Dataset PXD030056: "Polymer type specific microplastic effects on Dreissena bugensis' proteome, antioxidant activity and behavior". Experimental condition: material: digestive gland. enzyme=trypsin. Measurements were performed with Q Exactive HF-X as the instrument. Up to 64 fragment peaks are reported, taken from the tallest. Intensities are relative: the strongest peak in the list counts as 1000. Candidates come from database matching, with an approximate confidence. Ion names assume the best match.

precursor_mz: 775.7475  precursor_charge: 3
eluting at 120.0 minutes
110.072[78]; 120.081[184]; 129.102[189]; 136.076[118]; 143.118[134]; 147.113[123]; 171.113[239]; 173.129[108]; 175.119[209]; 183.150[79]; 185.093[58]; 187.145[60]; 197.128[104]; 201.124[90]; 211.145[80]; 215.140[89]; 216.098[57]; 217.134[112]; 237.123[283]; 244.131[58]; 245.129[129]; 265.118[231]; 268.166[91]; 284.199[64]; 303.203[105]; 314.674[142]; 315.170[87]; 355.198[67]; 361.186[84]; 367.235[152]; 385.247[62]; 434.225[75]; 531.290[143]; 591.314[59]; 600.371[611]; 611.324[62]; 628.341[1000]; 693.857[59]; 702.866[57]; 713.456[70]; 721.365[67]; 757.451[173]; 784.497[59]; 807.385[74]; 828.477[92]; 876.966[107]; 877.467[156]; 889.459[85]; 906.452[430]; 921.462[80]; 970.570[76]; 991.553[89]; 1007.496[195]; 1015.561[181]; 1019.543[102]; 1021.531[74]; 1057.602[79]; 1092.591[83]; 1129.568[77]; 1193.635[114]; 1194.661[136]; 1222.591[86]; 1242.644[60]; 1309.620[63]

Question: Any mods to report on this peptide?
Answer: Yes. What should be reported: oxidation on M11.

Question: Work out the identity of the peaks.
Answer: y1 at 147.113; y3 at 303.203; y6 at 600.371; y7 at 713.456; y8 at 784.497; y9 at 970.570; y10 at 1057.602; y11 at 1194.661; y17++ at 921.462; y19++ at 1021.531; b2 at 171.113; b3 at 284.199; b4 at 385.247; y1-H2O at 129.102; b4-H2O at 367.235; a2 at 143.118; internal PSLG at 355.198; imm H at 110.072

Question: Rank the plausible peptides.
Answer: VAITVNTADVM[+15.9949]HSWAIPSLGVK
Est. probability: 0.99